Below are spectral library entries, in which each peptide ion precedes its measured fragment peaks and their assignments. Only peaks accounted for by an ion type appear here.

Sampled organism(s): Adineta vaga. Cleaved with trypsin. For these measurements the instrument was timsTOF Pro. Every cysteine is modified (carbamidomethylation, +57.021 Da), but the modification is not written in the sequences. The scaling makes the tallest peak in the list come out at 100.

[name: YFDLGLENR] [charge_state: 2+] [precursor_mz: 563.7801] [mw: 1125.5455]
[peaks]
272.134 <1.8> = y2-NH3,
283.145 <25.2> = a2,
289.161 <5.0> = y2,
311.140 <5.2> = b2,
401.183 <2.8> = y3-NH3,
418.203 <11.1> = y3,
426.167 <26.0> = b3,
531.291 <9.2> = y4,
555.267 <2.1> = precursor-NH3(2+),
588.311 <73.5> = y5,
683.385 <2.3> = y6-H2O,
684.363 <2.3> = y6-NH3,
701.394 <61.4> = y6,
798.406 <6.3> = y7-H2O,
799.398 <5.3> = y7-NH3,
816.422 <100.0> = y7,
945.478 <4.1> = y8-H2O,
963.490 <35.1> = y8
Confidence: 0.99

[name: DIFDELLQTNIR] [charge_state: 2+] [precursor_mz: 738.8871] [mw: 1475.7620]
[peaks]
229.118 <5.4> = b2,
263.103 <4.6> = int(FD),
376.190 <8.5> = b3,
392.147 <14.4> = int(FDE),
402.248 <7.8> = y3,
491.215 <8.5> = b4,
503.294 <35.0> = y4,
505.232 <14.4> = int(IFDE),
592.261 <14.4> = a5,
602.247 <8.1> = b5-H2O,
613.340 <4.5> = y5-H2O,
614.325 <4.5> = y5-NH3,
615.826 <3.1> = y10-H2O(2+),
620.259 <28.7> = b5,
631.351 <75.3> = y5,
705.345 <9.3> = a6,
715.330 <5.7> = b6-H2O,
727.410 <5.2> = y6-NH3,
733.340 <16.3> = b6,
744.436 <100.0> = y6,
846.427 <6.3> = b7,
857.520 <46.6> = y7,
986.563 <20.1> = y8,
987.565 <21.9> = y8 M+1,
1084.568 <3.8> = y9-NH3,
1101.588 <25.0> = y9,
1102.593 <25.7> = y9 M+1,
1248.657 <15.0> = y10
Confidence: 0.99